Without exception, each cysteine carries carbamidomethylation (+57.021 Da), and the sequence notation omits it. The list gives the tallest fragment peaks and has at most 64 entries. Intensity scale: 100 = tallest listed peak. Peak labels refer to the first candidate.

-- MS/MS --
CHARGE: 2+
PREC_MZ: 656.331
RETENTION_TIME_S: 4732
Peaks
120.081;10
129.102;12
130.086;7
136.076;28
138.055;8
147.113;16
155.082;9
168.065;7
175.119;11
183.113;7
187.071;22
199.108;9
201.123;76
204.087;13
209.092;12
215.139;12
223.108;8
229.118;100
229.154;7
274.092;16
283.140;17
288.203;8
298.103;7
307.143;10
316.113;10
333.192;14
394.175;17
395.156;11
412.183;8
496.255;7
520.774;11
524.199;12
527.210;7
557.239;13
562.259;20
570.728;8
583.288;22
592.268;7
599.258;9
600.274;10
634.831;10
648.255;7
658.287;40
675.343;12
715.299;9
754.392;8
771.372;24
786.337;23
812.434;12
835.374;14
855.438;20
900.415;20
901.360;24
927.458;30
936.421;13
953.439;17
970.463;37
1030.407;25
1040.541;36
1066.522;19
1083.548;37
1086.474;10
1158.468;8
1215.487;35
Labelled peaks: 129.102 y1-H2O; 130.086 y1-NH3; 136.076 imm Y; 147.113 y1; 201.123 a2; 229.118 b2; 333.192 y2; 496.255 y3; 583.288 y4; 754.392 y5; 855.438 y6; 953.439 y7-NH3; 970.463 y7; 1066.522 y8-NH3; 1083.548 y8
What it could be:
- VEIDTK[+43.0058]SYWK (prob. 70%)
- VELDTK[+43.0058]SYWK (prob. 20%)
Leucine and isoleucine cannot be told apart here.

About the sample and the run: Sample: Homo sapiens. Proteolysis was carried out with trypsin. The measurements used Orbitrap Fusion Lumos as the mass spectrometer and HCD for fragmentation.